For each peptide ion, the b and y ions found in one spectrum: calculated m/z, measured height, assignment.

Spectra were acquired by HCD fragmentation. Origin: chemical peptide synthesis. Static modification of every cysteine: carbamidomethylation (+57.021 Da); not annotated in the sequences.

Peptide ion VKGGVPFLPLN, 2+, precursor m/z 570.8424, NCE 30
133.061(330) = y1
228.171(30) = b2
246.145(100) = y2
342.214(150) = b4
343.198(999) = y3
399.747(60) = b8^2
441.282(210) = b5
448.274(70) = b9^2
456.282(90) = y4
538.335(40) = b6
685.403(130) = b7
700.403(160) = y6
798.487(709) = b8
895.540(30) = b9
1008.624(130) = b10

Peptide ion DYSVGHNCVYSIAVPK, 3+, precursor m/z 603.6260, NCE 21
147.113(10) = y1
244.166(120) = y2
279.098(190) = b2
343.234(20) = y3
366.130(50) = b3
389.229(80) = y7^2
414.271(50) = y4
467.180(110) = b8^2
516.714(110) = b9^2
527.355(40) = y5
598.245(20) = b10^2
614.387(150) = y6
672.840(200) = y12^2
722.374(170) = y13^2
733.822(30) = b13^2
765.890(999) = y14^2
777.451(500) = y7
876.519(20) = y8
933.352(80) = b8
1032.420(80) = b9

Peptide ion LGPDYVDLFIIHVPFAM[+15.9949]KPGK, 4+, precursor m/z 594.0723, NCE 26
147.113(36) = y1
171.113(303) = b2
268.166(36) = b3
288.662(36) = y5^2
301.187(125) = y3
324.181(18) = y6^2
376.539(89) = y10^3
383.193(161) = b4
414.234(89) = y11^3
429.282(36) = y4
446.241(196) = y8^2
451.929(143) = y12^3
495.776(107) = y9^2
500.951(303) = y13^3
538.646(196) = y14^3
546.256(285) = b5
564.305(535) = y10^2
576.317(89) = y5
576.988(143) = y15^3
610.011(178) = y16^3
620.847(606) = y11^2
645.324(71) = b6
647.354(89) = y6
664.366(161) = y17^3
677.389(803) = y12^2
692.369(89) = b12^2
702.708(107) = y18^3
735.059(660) = y19^3
741.903(161) = b13^2
750.923(999) = y13^2
754.066(678) = y20^3
760.351(482) = b7
794.423(36) = y7
807.465(339) = y14^2
863.964(18) = b15^2
864.979(785) = y15^2
873.435(232) = b8
891.476(678) = y8
914.513(285) = y16^2
990.544(71) = y9
996.045(107) = y17^2
1020.504(125) = b9
1053.558(71) = y18^2
1127.603(54) = y10
1133.588(54) = b10

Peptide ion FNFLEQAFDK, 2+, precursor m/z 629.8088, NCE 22
147.113(60) = y1
262.119(999) = b2
409.187(450) = b3
480.245(140) = y4
499.253(140) = y8^2
522.271(90) = b4
556.275(70) = y9^2
608.304(230) = y5
651.314(50) = b5
737.346(619) = y6
779.372(30) = b6
850.430(509) = y7
997.499(729) = y8
1111.542(90) = y9

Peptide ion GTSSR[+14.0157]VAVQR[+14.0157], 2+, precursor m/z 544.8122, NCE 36
159.076(170) = b2
189.135(999) = y1
317.193(120) = y2
333.140(20) = b4
337.185(40) = b7^2
378.746(40) = y6^2
386.719(10) = b8^2
416.262(190) = y3
422.262(90) = y7^2
450.749(20) = b9^2
465.778(70) = y8^2
487.299(719) = y4
503.257(110) = b5
586.367(959) = y5
602.326(70) = b6
673.363(250) = b7
772.431(509) = b8
900.490(549) = b9

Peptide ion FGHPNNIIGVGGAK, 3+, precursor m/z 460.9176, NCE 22
275.171(10) = y3
301.187(80) = y7^2
332.193(90) = y4
334.151(80) = b6^2
342.156(20) = b3
390.693(240) = b7^2
431.261(50) = y5
447.235(30) = b8^2
488.283(999) = y6
520.298(10) = y11^2
553.252(20) = b5
601.367(849) = y7
667.295(490) = b6
714.451(20) = y8
780.379(410) = b7
950.484(20) = b9

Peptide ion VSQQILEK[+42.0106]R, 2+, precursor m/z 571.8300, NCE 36
175.119(190) = y1
187.108(70) = b2
294.179(30) = y4^2
315.166(40) = b3
345.224(430) = y2
443.225(90) = b4
474.267(420) = y3
556.309(10) = b5
587.351(999) = y4
700.435(789) = y5
828.494(689) = y6
956.552(170) = y7
1043.584(230) = y8

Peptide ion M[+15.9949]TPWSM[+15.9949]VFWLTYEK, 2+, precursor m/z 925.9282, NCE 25
249.090(160) = b2
439.219(62) = y3
532.222(25) = b4
540.266(86) = y4
653.350(49) = y5
801.887(999) = y12^2
839.430(74) = y6
852.411(12) = y13^2
986.498(74) = y7
1012.427(12) = b8
1085.567(49) = y8
1232.602(49) = y9
1319.634(123) = y10
1602.766(86) = y12